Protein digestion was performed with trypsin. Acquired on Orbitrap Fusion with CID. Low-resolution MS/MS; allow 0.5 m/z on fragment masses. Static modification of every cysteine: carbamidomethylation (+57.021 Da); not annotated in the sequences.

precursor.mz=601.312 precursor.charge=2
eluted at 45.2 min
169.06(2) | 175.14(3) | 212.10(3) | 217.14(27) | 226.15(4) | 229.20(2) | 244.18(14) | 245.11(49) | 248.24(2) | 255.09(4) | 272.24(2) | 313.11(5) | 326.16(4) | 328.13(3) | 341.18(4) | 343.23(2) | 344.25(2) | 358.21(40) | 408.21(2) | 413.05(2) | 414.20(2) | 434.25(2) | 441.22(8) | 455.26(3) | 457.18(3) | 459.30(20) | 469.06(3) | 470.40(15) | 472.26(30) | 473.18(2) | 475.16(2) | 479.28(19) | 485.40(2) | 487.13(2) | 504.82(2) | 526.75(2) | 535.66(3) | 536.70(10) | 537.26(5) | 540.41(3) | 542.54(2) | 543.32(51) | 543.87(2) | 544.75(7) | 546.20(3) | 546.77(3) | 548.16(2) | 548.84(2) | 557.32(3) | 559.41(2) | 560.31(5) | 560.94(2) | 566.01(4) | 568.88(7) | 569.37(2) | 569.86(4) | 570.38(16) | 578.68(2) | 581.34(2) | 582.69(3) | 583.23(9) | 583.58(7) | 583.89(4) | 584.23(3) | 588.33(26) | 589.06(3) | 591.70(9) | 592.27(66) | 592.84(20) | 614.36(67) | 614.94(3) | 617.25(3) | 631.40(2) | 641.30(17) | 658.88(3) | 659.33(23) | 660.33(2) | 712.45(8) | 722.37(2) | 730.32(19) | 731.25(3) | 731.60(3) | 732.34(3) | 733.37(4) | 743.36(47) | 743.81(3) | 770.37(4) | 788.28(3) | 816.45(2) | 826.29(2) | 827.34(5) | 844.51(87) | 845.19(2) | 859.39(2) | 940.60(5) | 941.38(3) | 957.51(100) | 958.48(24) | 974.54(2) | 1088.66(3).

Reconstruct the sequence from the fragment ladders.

Precursor (2+) at m/z 601.312: neutral mass 1200.609 Da.

y ladder, starting at 19.018 for water plus a proton, read from the C-terminus:
y2 244.18: +225.16 = a gap that could be K/Q + P
y4 472.26: +228.08 = a gap that could be D + L/I, or E + V, or M + P, or N + N
y5 543.32: +71.06 = A
y6 614.36: +71.04 = A
y7 743.36: +129.00 = E
y8 844.51: +101.15 = T
y9 957.51: +113.00 = L/I
The gap from the last y ion to the whole peptide (MH+) is 244.11, which corresponds to a gap that could be D + E, or F + P, or L/I + M, or M(+15.99) + P

b series, N-terminal residue first, counted from a proton (1.007):
b2 245.11: +244.10 = a gap that could be D + E, or F + P, or L/I + M, or M(+15.99) + P
b4 459.30: +214.19 = a gap that could be D + V, or L/I + T
b5 588.33: +129.03 = E
b6 659.33: +71.00 = A
b7 730.32: +70.99 = A

The steps fix [244.10 Da]LTEAA[228.08 Da][225.16 Da], where a mass stands for residues that they leave open. L is written for L/I.

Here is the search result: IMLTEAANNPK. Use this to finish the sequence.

244.10: IM, 244.125 by calculation
228.08: NN, 228.086 by calculation
225.16: PK, 225.148 by calculation
Peptide mass: 1200.617 Da (calculated).

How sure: firm, 99%
Ions assigned: 244.18 (y2); 472.26 (y4); 543.32 (y5); 614.36 (y6); 743.36 (y7); 844.51 (y8); 957.51 (y9); 479.28 (y9^2); 245.11 (b2); 459.30 (b4); 588.33 (b5); 659.33 (b6); 730.32 (b7); 226.15 (y2-H2O); 455.26 (y4-NH3); 470.40 (y9-H2O^2); 441.22 (b4-H2O); 570.38 (b5-H2O); 641.30 (b6-H2O); 712.45 (b7-H2O); 217.14 (a2); 560.31 (a5); 631.40 (a6); 358.21 (y3 or b3); 592.27 (p-H2O^2); 473.18 (y4 13C); 660.33 (b6 13C); 731.25 (b7 13C)